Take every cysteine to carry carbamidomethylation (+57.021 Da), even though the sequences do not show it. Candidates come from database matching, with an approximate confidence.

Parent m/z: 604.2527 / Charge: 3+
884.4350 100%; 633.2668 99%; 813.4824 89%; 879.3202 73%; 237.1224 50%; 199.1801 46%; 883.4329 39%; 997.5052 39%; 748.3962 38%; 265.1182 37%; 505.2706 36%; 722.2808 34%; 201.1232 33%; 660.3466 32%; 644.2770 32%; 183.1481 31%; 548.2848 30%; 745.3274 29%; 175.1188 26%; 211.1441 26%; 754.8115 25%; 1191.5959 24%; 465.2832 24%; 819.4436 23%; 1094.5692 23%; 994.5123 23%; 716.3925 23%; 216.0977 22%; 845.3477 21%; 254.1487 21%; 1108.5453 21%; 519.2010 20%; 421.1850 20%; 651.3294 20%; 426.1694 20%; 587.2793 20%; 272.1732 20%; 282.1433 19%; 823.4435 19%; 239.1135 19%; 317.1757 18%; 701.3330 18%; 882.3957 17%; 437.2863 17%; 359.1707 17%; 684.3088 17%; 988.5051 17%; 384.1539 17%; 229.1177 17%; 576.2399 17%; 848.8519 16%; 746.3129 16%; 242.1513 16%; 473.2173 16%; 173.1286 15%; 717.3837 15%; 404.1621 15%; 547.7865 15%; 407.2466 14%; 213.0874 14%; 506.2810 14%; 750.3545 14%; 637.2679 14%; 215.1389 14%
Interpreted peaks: 404.1621 -> y3-NH3, 421.1850 -> y3, 633.2668 -> y5, 754.8115 -> y11++, 848.8519 -> y13++, 879.3202 -> b7
Likeliest peptide: NSTYFVEWIPDNCK with a calcium ion in place of two protons (+37.947 Da); the site is not settled, probability 0.40; alternatively anything else, probability 0.60
Measured neutral mass: 1809.736 Da

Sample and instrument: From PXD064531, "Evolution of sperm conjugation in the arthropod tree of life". Recorded for this sample: organism: Cuerna striata; material: spermatostyles (pooled from several males); extract: SDS-PAGE gel slice, in-gel tryptic digest; fraction: gel slice 3. Proteolysis: trypsin. Instrument: Orbitrap Fusion Lumos.